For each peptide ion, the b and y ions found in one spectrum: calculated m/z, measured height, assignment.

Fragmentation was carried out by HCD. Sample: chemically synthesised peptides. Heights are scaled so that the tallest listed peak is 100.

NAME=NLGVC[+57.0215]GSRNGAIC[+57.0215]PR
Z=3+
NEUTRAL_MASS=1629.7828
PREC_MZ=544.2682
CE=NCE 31
idx,m/z,RelativeIntensity,Ion
1,175.1190,2,y1
2,228.1343,9,b2
3,272.1717,1,y2
4,285.1557,4,b3
5,384.2242,1,b4
6,472.2482,1,y8^2
7,508.2405,1,b10^2
8,515.7642,2,y9^2
9,544.2749,22,y10^2
10,545.2864,3,y4
11,616.3235,2,y5
12,624.2902,26,y11^2
13,673.3450,1,y6
14,673.8245,11,y12^2
15,702.3351,100,y13^2
16,758.8772,2,y14^2
17,787.3879,1,y7

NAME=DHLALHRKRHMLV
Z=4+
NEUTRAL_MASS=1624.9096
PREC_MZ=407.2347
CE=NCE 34
idx,m/z,RelativeIntensity,Ion
1,118.0863,40,y1
2,231.1703,9,y2
3,253.0931,100,b2
4,362.2108,12,y3
5,366.1772,20,b3
6,376.5563,1,b9^3
7,397.2415,1,y9^3
8,420.9205,1,y10^3
9,422.2426,13,b10^3
10,437.2143,7,b4
11,458.6152,4,y11^3
12,465.9228,20,b11^3
13,470.2871,3,y7^2
14,503.6175,13,b12^3
15,538.8165,7,y8^2
16,564.3309,9,b9^2
17,595.3586,8,y9^2
18,630.8771,11,y10^2
19,632.8604,4,b10^2
20,687.4192,1,y11^2
21,698.3806,5,b11^2

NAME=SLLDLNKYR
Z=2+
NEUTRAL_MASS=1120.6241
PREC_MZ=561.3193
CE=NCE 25
idx,m/z,RelativeIntensity,Ion
1,175.1190,7,y1
2,201.1234,53,b2
3,314.2074,10,b3
4,338.1823,9,y2
5,347.2057,4,y5^2
6,404.7192,15,y6^2
7,429.2344,14,b4
8,461.2613,100,y7^2
9,466.2773,6,y3
10,517.8033,14,y8^2
11,542.3184,3,b5
12,580.3202,22,y4
13,656.3614,1,b6
14,693.4042,25,y5
15,784.4564,2,b7
16,808.4312,58,y6
17,921.5153,57,y7
18,947.5197,3,b8

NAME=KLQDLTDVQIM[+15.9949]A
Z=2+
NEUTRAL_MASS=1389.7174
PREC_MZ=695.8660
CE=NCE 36
idx,m/z,RelativeIntensity,Ion
1,237.0903,76,y2
2,350.1744,20,y3
3,370.2449,14,b3
4,485.2718,15,b4
5,598.3559,14,b5
6,699.4036,9,b6
7,814.4305,100,b7
8,913.4989,38,b8
9,1041.5575,64,b9